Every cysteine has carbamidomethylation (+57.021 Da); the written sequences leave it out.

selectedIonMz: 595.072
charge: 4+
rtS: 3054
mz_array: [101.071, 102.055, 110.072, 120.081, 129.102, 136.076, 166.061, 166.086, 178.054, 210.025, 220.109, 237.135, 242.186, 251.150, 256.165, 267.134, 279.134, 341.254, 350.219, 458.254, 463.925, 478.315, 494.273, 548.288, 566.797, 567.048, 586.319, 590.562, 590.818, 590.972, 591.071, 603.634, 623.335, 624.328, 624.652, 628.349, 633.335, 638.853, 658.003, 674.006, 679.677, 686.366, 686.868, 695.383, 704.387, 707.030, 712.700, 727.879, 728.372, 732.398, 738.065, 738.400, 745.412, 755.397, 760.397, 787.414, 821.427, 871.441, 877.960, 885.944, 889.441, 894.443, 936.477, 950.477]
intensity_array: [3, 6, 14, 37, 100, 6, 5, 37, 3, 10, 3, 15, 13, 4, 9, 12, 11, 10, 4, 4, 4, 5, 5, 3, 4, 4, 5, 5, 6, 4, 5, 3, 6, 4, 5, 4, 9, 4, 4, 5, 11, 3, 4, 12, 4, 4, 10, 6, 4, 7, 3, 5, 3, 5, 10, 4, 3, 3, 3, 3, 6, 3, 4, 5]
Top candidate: IKVHLDKAQQNNVEHKVETF
P(correct): 0.99
PTMs: none; Formula: C105H169N31O32; Calculated monoisotopic mass: 2376.2550 Da; Explained intensity: 53%; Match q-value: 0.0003; Measured neutral mass: 2376.259 Da; Order not fixed by the main ion series: L5-N12, V17-E18
Identified fragments:
- 101.07: Imm-Q
- 102.06: Imm-E
- 110.07: Imm-H
- 120.08: Imm-F
- 166.09: y1
- 237.14: internal VH
- 242.19: b2
- 251.15: internal HL
- 267.13: y2
- 341.25: b3
- 350.22: internal VHL
- 463.93: b12+++
- 478.32: b4
- 494.27: internal HLDK
- 566.80: y19++++
- 567.05: y19++++ 13C
- 590.56: p-H2O++++
- 590.82: p-NH3++++
- 591.07: p-NH3++++ 13C
- 623.34: y5
- 628.35: b16+++
- 679.68: y17+++
- 686.87: b12-NH3++
- 695.38: b12++
- 704.39: b18+++
- 712.70: y18+++
- 738.07: b19+++
- 738.40: b19+++ 13C
- 755.40: y19+++
- 760.40: y6
- 877.96: b15++
- 889.44: y7
- 950.48: y16++

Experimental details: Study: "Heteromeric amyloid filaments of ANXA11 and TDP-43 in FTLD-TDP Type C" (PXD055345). The material is from Homo sapiens. Conditions of this sample: material: prefrontal cortex, sarkosyl-insoluble filament extract; clinical group: FTLD-TDP type C; extract: sarkosyl-insoluble, chymotrypsin digest; fraction: 3. Enzymatic digestion was performed using chymotrypsin. Data were collected with HCD fragmentation on Q Exactive Plus.